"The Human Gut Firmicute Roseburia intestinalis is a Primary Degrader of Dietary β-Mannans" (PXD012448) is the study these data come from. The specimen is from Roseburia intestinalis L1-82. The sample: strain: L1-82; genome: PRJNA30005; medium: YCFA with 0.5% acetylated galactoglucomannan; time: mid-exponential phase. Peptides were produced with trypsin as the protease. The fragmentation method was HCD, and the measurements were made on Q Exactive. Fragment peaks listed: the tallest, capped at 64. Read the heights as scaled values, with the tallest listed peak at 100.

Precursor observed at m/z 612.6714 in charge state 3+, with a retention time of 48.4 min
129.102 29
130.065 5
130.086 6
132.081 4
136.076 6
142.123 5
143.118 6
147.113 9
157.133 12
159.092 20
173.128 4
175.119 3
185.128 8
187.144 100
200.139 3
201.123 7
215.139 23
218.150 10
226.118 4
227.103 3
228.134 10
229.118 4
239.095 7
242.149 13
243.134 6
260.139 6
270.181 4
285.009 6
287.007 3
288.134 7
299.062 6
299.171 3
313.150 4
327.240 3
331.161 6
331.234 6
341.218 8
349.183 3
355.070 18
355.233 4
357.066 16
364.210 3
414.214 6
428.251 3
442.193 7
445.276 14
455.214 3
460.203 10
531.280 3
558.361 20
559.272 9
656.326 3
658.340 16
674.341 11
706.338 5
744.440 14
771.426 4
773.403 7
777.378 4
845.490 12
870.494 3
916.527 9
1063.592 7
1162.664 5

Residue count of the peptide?
It has 16 residues.

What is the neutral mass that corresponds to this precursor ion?
It is 1834.992 Da, since (m/z − 1.00728) × 3 gives that value.

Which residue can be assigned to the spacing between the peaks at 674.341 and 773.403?
The gap amounts to 99.062; the matching residue is valine (V) at residue mass 99.068.

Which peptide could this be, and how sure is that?
TISDKEVFATWLNLAK (confidence 0.99)

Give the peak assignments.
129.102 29 y1-H2O+
130.065 5 n/a
130.086 6 y1-NH3+
132.081 4 n/a
136.076 6 n/a
142.123 5 n/a
143.118 6 n/a
147.113 9 y1+
157.133 12 int. LA-CO
159.092 20 Imm-W
173.128 4 n/a
175.119 3 n/a
185.128 8 int. LA
187.144 100 a2+
200.139 3 y2-H2O+
201.123 7 y2-NH3+
215.139 23 b2+
218.150 10 y2+
226.118 4 n/a
227.103 3 n/a
228.134 10 int. LN
229.118 4 int. EV
239.095 7 n/a
242.149 13 n/a
243.134 6 n/a
260.139 6 int. TW-CO
270.181 4 n/a
285.009 6 n/a
287.007 3 n/a
288.134 7 int. TW
299.062 6 n/a
299.171 3 int. NLA
313.150 4 int. SDK-H2O
327.240 3 n/a
331.161 6 int. SDK
331.234 6 y3+
341.218 8 int. LNL
349.183 3 n/a
355.070 18 n/a
355.233 4 n/a
357.066 16 n/a
364.210 3 y6-NH3++
414.214 6 int. WLN
428.251 3 y4-NH3+
442.193 7 n/a
445.276 14 y4+
455.214 3 n/a
460.203 10 int. SDKE
531.280 3 n/a
558.361 20 y5+
559.272 9 n/a
656.326 3 b6-H2O+
658.340 16 n/a
674.341 11 b6+
706.338 5 n/a
744.440 14 y6+
771.426 4 n/a
773.403 7 b7+
777.378 4 n/a
845.490 12 y7+
870.494 3 n/a
916.527 9 y8+
1063.592 7 y9+
1162.664 5 y10+

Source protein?
Uncharacterized protein (RIL182_01193, C7GE35), residues 599 to 614.